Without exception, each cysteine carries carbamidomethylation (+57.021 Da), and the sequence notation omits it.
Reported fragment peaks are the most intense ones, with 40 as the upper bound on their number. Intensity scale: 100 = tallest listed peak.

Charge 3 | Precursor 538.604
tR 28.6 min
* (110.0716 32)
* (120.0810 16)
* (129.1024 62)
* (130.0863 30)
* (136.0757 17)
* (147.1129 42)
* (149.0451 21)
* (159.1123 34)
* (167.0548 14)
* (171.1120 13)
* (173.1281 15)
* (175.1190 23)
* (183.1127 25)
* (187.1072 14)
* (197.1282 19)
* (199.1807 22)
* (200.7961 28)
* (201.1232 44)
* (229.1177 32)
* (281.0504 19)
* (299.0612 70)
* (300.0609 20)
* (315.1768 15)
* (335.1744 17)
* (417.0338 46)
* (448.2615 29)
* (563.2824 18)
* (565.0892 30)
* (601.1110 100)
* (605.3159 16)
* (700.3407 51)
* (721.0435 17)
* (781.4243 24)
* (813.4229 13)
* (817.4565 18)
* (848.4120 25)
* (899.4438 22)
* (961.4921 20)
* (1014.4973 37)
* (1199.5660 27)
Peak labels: 147.11 y1 +K, 335.17 y3 +GM, 448.26 y4 +I, 563.28 y5 +D, 700.34 y6 +H, 813.42 y7 +I, 1014.50 y9 +SN, 1199.57 y11 +NA, 229.12 b2 +ID, 129.10 y1-H2O, 130.09 y1-NH3, 201.12 a2, 110.07 immonium H
First choice: IDSVNASNIHDIGMK
How sure: 0.99
Modified residues: none; Calculated mass: 1612.7879 Da; Bonds covered: 9 of 14; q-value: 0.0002; Source protein: Mitochondrial-processing peptidase subunit beta (LOC410022, A0A7M7R5Y6); Position in protein: 430-444; Taxon: Apis mellifera; Observed mass: 1612.790 Da

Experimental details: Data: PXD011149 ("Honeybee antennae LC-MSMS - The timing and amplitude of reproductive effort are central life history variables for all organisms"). The material is from Apis mellifera. Digest: trypsin. The peptides were measured on Q Exactive.